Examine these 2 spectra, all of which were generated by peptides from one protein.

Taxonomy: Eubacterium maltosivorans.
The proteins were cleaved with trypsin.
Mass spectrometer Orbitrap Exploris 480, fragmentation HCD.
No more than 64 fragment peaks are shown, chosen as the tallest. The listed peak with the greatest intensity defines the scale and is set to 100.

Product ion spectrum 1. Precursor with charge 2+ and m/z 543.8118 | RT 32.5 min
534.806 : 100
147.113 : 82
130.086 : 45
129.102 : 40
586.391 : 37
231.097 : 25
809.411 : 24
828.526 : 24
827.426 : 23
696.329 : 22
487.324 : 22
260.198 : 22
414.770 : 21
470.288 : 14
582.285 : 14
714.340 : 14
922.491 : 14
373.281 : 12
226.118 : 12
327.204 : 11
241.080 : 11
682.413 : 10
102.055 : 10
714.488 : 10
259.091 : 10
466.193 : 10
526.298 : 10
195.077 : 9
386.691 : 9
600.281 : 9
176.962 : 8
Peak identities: 147.113: y1+, 260.198: y2+, 373.281: y3+, 487.324: y4+, 586.391: y5+, 714.488: y6+, 828.526: y7+, 414.770: y7++, 259.091: b2+, 714.340: b6+, 827.426: b7+, 129.102: y1-H2O+, 130.086: y1-NH3+, 470.288: y8-H2O++, 241.080: b2-H2O+, 582.285: b5-H2O+, 696.329: b6-H2O+, 809.411: b7-H2O+, 922.491: b8-H2O+, 102.055: a1+, 231.097: a2+, 534.806: precursor-H2O++, 327.204: internal VNL
Top candidate: EENKVNLIK
Confidence in the match: firm

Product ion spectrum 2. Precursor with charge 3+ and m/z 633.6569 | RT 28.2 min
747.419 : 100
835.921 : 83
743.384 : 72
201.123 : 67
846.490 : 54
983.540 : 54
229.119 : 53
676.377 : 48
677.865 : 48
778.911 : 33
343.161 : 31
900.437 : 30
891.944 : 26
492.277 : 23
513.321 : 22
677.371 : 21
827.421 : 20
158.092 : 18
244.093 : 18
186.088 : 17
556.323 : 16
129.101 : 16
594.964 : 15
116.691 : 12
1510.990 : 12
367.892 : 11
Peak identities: 513.321: y5+, 676.377: y6+, 747.419: y7+, 846.490: y8+, 983.540: y9+, 492.277: y9++, 556.323: y10++, 677.865: y13++, 743.384: y14++, 778.911: y15++, 835.921: y16++, 900.437: y17++, 229.119: b2+, 343.161: b3+, 158.092: y1-NH3+, 827.421: y16-NH3++, 891.944: y17-NH3++, 201.123: a2+, 186.088: internal NA, 244.093: internal EN
Top candidate: VENAMGADKHVAYAAVPR
Confidence in the match: firm

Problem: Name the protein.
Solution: Dihydrolipoyl dehydrogenase (lpdA, A0A4P9CBA1).

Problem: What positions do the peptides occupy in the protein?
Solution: EENKVNLIK (100-108), VENAMGADKHVAYAAVPR (324-341).

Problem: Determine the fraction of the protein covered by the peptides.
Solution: 27 of the 457 residues, or 6%.